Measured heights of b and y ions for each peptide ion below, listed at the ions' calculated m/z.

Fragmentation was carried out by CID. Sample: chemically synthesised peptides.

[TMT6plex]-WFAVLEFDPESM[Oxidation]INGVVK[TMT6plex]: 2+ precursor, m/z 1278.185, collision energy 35
376.276 4 y_1
416.250 3 b_1
475.344 5 y_2
563.318 8 b_2
574.413 1 y_3
631.434 5 y_4
634.355 16 b_3
733.423 25 b_4
745.477 6 y_5
846.508 20 b_5
858.561 3 y_6
975.550 29 b_6
1005.596 1 y_7
1092.628 5 y_8
1122.619 15 b_7
1221.671 2 y_9
1237.646 100 b_8
1318.724 45 y_10
1433.751 7 y_11
1463.741 4 b_10
1550.773 1 b_11
1580.819 7 y_12
1697.808 1 b_12
1709.862 6 y_13
1810.892 2 b_13
1822.946 6 y_14
1922.014 2 y_15
1924.935 1 b_14

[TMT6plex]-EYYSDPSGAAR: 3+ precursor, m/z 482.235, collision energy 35
175.119 6 y_1
231.127 1 y_5 2+
246.156 3 y_2
279.653 77 y_6 2+
317.193 4 y_3
337.167 10 y_7 2+
359.213 1 b_1
374.215 14 y_4
380.683 4 y_8 2+
461.247 39 y_5
462.215 25 y_9 2+
522.276 20 b_2
543.746 3 y_10 2+
558.299 100 y_6
673.326 19 y_7
685.339 6 b_3
760.358 13 y_8
772.371 3 b_4
887.398 16 b_5

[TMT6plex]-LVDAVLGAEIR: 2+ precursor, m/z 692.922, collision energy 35
273.156 1 y_5 2+
288.203 16 y_2
329.698 11 y_6 2+
343.254 22 b_1
414.751 10 y_8 2+
417.246 36 y_3
442.323 53 b_2
488.283 4 y_4
545.304 16 y_5
557.350 86 b_3
628.387 20 b_4
658.388 14 y_6
727.455 29 b_5
757.457 10 y_7
828.494 100 y_8
840.539 23 b_6
897.561 11 b_7
943.521 52 y_9
968.598 71 b_8
1042.589 45 y_10
1097.640 37 b_9
1210.724 18 b_10

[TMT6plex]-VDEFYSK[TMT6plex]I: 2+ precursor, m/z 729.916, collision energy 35
329.239 14 b_1
443.765 5 y_5 2+
444.266 58 b_2
489.360 12 y_2
508.287 2 y_6 2+
565.800 3 y_7 2+
573.308 29 b_3
576.392 21 y_3
664.369 100 b_7 2+
720.377 62 b_4
739.455 16 y_4
883.440 16 b_5
886.524 29 y_5
970.472 8 b_6
1015.566 57 y_6
1130.593 33 y_7

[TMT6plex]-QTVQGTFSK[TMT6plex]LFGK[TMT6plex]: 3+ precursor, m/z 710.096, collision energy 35
358.229 44 b_1
376.276 16 y_1
433.297 56 y_2
459.276 32 b_2
525.857 20 y_5 2+
558.345 40 b_3
569.373 36 y_6 2+
580.366 92 y_3
642.908 24 y_7 2+
686.403 40 b_4
693.450 76 y_4
721.942 56 y_9 2+
743.425 8 b_5
774.961 56 b_10 2+
785.971 52 y_10 2+
835.506 52 y_11 2+
844.473 16 b_6
848.495 44 b_11 2+
877.006 16 b_12 2+
886.030 100 y_12 2+
991.541 16 b_7
1050.708 8 y_5
1078.573 8 b_8
1137.740 8 y_6
1284.808 4 y_7
1442.877 8 y_9

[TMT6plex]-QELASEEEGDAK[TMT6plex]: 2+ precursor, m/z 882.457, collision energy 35
358.229 14 b_1
376.276 12 y_1
447.313 100 y_2
487.271 39 b_2
562.340 4 y_3
600.355 34 b_3
619.361 24 y_4
671.393 34 b_4
748.404 18 y_5
758.425 15 b_5
887.467 10 b_6
1006.489 11 y_7
1016.510 21 b_7
1093.521 35 y_8
1145.552 23 b_8
1164.558 29 y_9
1202.574 4 b_9
1277.642 20 y_10
1317.601 84 b_10
1388.638 11 b_11
1406.685 14 y_11

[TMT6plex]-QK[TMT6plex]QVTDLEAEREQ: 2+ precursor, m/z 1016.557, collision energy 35
358.229 2 b_1
432.220 10 y_3
561.263 3 y_4
579.848 9 b_6 2+
632.300 18 y_5
636.390 3 b_7 2+
700.911 16 b_8 2+
715.487 9 b_2
736.430 6 b_9 2+
761.342 4 y_6
800.951 8 b_10 2+
837.947 7 y_12 2+
843.545 11 b_3
874.427 93 y_7
879.002 20 b_11 2+
942.614 8 b_4
943.523 35 b_12 2+
989.453 5 y_8
1043.661 3 b_5
1090.501 8 y_9
1158.688 100 b_6
1189.570 6 y_10
1271.772 5 b_7
1317.628 4 y_11
1400.815 21 b_8
1471.852 3 b_9
1600.895 9 b_10
1674.886 3 y_12